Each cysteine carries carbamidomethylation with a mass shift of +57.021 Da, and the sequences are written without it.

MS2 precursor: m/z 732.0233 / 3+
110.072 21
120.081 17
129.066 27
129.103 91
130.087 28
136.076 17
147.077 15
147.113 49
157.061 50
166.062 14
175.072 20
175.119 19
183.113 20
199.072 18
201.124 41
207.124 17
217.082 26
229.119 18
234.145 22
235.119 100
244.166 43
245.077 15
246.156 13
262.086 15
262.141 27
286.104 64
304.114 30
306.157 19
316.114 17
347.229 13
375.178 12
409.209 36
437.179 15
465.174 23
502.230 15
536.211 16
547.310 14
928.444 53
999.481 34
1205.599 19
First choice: SSEVGTDEALDDTQKAAELSK
Certainty: high, 90%
Mods: none | Chemical formula: C89H148N24O40 | Error: +8.9 ppm | Share of listed intensity explained: 38% | Cleavages seen: 7 of 20 | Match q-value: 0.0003 | Protein match: STE20-like serine/threonine-protein kinase (Slk, O54988) | Position in protein: 542-562 | Residues the ladder does not order: V4-L10, D11-A16, A17-E18
Labelled peaks:
mz,ion
147.113,y(1)+
234.145,y(2)+
347.229,y(3)+
547.310,y(5)+
1205.599,y(11)+
175.072,b(2)+
304.114,b(3)+
129.103,y(1)-H2O+
130.087,y(1)-NH3+
157.061,b(2)-H2O+
286.104,b(3)-H2O+
147.077,a(2)+
316.114,internal DEA

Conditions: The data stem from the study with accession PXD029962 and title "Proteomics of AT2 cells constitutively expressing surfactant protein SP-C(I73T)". The sample comes from Mus musculus. Sample conditions: strain: C57BL/6J; material: isolated lung alveolar type 2 cells; genotype: Sftpc I73T knock-in with Emc3 deletion in AT2 cells (I73T/CreERT;Emc3 flox/flox). Digestion was done with trypsin. These are HCD spectra acquired on Q Exactive HF.